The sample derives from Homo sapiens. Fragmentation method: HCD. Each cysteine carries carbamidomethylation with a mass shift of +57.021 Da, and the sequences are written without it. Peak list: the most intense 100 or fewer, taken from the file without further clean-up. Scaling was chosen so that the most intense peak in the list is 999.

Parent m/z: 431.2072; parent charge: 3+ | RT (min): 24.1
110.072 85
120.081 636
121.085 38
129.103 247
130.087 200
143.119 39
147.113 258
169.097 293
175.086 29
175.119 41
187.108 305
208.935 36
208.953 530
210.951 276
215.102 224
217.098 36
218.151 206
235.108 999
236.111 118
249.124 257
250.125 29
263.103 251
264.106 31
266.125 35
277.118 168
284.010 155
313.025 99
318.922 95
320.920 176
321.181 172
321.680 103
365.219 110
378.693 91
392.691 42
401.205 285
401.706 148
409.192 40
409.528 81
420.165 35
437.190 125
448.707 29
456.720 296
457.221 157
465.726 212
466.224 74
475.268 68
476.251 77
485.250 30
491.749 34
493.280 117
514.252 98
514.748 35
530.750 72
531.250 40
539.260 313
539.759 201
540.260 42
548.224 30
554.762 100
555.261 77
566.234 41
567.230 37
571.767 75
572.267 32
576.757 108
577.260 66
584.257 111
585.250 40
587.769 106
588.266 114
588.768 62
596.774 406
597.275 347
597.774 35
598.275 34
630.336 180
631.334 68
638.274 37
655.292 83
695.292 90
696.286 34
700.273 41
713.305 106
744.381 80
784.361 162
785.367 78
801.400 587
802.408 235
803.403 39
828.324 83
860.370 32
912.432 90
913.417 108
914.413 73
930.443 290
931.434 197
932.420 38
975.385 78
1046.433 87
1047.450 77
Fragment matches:
110.072 Imm-H
120.081 Imm-F
121.085 Imm-F M+1
129.103 y(1)-H2O
130.087 y(1)-NH3
147.113 y(1)
187.108 a(2)
215.102 b(2)
218.151 y(2)
235.108 internal DF-CO
236.111 internal DF-CO M+1
249.124 internal FE-CO
250.125 internal FE-CO M+1
263.103 internal DF
264.106 internal DF M+1
266.125 internal HQ
277.118 internal FE
365.219 y(3)
392.691 y(7)-NH3(2+)
401.205 y(7)(2+)
401.706 y(7)(2+) M+1
437.190 internal GNHQ
456.720 y(8)-H2O(2+)
457.221 y(8)-H2O(2+) M+1
465.726 y(8)(2+)
466.224 y(8)(2+) M+1
475.268 y(4)-H2O
476.251 y(4)-NH3
493.280 y(4)
530.750 y(9)-NH3(2+)
531.250 y(9)-NH3(2+) M+1
539.260 y(9)(2+)
539.759 y(9)(2+) M+1
540.260 y(9)(2+) M+2
587.769 y(10)-H2O(2+)
588.266 y(10)-NH3(2+)
588.768 y(10)-NH3(2+) M+1
596.774 y(10)(2+)
597.275 y(10)(2+) M+1
597.774 y(10)(2+) M+2
598.275 y(10)(2+) M+3
630.336 y(5)
631.334 y(5) M+1
744.381 y(6)
801.400 y(7)
802.408 y(7) M+1
912.432 y(8)-H2O
913.417 y(8)-NH3
914.413 y(8)-NH3 M+1
930.443 y(8)
Matches:
#1 VDFEGNHQFAK 99%
Elemental formula: C58H82N16O18; Calculated mass: 1290.5993 Da; Share of listed intensity explained: 67%; Backbone bonds with an ion: 10 of 10; Measured neutral mass: 1290.600 Da; Stretches of unproven order: none